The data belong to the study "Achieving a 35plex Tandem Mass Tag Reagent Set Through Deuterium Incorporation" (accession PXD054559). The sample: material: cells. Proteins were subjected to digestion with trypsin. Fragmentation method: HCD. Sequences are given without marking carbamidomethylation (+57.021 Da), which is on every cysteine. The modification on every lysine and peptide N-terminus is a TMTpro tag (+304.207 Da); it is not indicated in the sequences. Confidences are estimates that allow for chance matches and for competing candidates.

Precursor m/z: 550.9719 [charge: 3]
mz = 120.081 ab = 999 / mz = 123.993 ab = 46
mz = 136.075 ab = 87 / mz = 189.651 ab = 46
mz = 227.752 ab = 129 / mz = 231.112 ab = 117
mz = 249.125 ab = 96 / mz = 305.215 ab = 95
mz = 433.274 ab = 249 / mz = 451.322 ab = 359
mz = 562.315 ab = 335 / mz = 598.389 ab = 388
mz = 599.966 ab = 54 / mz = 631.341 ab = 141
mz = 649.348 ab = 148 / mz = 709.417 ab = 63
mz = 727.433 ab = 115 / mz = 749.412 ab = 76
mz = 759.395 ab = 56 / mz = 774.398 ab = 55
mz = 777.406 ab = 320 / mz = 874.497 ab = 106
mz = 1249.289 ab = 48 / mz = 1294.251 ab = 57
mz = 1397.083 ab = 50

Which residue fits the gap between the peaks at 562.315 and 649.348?
The spacing comes out at 87.033. That corresponds to serine (S), residue mass 87.032.

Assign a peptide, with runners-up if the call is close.
QESQFEFK - confident

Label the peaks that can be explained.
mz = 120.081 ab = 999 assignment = imm. F / mz = 123.993 ab = 46 assignment = ?
mz = 136.075 ab = 87 assignment = ? / mz = 189.651 ab = 46 assignment = ?
mz = 227.752 ab = 129 assignment = ? / mz = 231.112 ab = 117 assignment = ?
mz = 249.125 ab = 96 assignment = ? / mz = 305.215 ab = 95 assignment = cleaved tag
mz = 433.274 ab = 249 assignment = b1 / mz = 451.322 ab = 359 assignment = y1
mz = 562.315 ab = 335 assignment = b2 / mz = 598.389 ab = 388 assignment = y2
mz = 599.966 ab = 54 assignment = ? / mz = 631.341 ab = 141 assignment = b3-H2O
mz = 649.348 ab = 148 assignment = b3 / mz = 709.417 ab = 63 assignment = y3-H2O
mz = 727.433 ab = 115 assignment = y3 / mz = 749.412 ab = 76 assignment = a4
mz = 759.395 ab = 56 assignment = b4-H2O / mz = 774.398 ab = 55 assignment = ?
mz = 777.406 ab = 320 assignment = b4 / mz = 874.497 ab = 106 assignment = y4
mz = 1249.289 ab = 48 assignment = ? / mz = 1294.251 ab = 57 assignment = ?
mz = 1397.083 ab = 50 assignment = ?